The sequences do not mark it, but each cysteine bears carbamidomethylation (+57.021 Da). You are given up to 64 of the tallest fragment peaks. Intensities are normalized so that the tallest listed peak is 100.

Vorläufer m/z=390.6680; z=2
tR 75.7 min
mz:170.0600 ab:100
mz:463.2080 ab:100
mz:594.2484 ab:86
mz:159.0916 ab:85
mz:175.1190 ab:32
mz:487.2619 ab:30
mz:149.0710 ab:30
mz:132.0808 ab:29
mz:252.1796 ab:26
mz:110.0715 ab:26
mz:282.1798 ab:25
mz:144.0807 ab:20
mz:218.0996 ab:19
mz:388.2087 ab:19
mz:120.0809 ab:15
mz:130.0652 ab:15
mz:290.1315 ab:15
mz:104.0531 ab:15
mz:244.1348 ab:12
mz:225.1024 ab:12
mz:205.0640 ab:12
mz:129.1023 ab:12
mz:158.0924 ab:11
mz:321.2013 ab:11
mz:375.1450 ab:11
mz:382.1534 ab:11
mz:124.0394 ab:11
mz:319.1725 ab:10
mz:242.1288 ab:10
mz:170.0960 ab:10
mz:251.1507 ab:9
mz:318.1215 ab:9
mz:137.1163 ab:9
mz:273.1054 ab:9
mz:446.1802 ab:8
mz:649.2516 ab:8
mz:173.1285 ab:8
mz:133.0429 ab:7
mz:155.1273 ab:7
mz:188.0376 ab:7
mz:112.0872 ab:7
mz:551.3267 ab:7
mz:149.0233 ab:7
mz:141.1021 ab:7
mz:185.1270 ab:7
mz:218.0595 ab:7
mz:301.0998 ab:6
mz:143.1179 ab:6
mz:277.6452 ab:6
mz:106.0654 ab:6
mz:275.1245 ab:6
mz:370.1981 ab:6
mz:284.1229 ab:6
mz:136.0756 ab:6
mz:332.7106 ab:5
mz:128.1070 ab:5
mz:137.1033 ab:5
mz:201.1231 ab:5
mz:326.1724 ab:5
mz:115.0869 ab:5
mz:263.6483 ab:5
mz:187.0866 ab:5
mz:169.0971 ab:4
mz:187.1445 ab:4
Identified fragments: 175.1190: y(1) +R; 463.2080: y(4) +AGC; 594.2484: y(5) +M; 158.0924: y(1)-NH3; 375.1450: y(3)-NH3; 290.1315: a(2); 382.1534: prec-NH3++; 104.0531: imm(M); 112.0872: imm(R-NH3); 133.0429: imm(C(cam)); 159.0916: imm(W)
Suggested sequence: WMAGCR
Probability correct: 0.95
Molecular formula: C32H49N11O8S2
Precursor error: +1.0 ppm
Share of listed intensity explained: 37%
Source protein: Fermitin family homolog 3 (FERMT3, Q86UX7)
Protein positions: 448-453
Order not fixed by the main ion series: A3-C5

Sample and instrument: The sample was prepared from Homo sapiens. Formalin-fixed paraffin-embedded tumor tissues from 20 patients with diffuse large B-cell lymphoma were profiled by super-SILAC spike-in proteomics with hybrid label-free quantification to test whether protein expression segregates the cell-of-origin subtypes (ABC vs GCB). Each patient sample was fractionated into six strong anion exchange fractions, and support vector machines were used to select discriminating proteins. The sample: material: formalin-fixed paraffin-embedded tumor tissue; clinical group: diffuse large B-cell lymphoma; mixed: patient tumor and super-SILAC cell line standard; extract: tryptic peptides, strong anion exchange fractionation. The peptides result from digestion with trypsin. MS2 fragmentation method: HCD.